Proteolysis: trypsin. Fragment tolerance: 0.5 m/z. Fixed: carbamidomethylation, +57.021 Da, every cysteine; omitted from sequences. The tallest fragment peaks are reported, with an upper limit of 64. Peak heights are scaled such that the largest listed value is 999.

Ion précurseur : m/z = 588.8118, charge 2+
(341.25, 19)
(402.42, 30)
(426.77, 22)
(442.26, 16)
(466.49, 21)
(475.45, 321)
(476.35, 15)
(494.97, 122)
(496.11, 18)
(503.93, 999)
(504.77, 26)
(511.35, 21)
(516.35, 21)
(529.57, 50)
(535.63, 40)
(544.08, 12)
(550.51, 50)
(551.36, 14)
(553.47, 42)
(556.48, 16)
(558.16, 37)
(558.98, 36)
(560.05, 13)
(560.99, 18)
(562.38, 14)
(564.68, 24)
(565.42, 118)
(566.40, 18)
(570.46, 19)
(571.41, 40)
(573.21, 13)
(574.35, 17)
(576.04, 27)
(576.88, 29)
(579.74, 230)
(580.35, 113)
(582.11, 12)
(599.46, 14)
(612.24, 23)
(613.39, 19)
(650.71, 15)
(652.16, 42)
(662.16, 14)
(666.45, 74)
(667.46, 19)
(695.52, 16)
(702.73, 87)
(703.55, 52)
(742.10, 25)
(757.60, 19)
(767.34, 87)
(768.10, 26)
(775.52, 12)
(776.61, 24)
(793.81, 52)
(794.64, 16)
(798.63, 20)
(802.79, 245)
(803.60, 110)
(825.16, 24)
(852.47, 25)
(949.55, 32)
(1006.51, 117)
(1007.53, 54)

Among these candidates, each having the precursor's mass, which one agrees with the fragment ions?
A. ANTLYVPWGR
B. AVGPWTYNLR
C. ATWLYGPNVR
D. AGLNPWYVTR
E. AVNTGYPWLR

Chosen: B (AVGPWTYNLR). Matching the b and y ions to the spectrum gives 3 for A, 13 for B, 1 for C, 2 for D and 5 for E.

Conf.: 99%
Explained peaks:
402.42: y3
565.42: y4
666.45: y5
852.47: y6
426.77: y6^2
949.55: y7
475.45: y7^2
1006.51: y8
503.93: y8^2
553.47: y9^2
511.35: b5
494.97: y8-H2O^2
579.74: p-H2O^2
566.40: y4 isotope
667.46: y5 isotope
1007.53: y8 isotope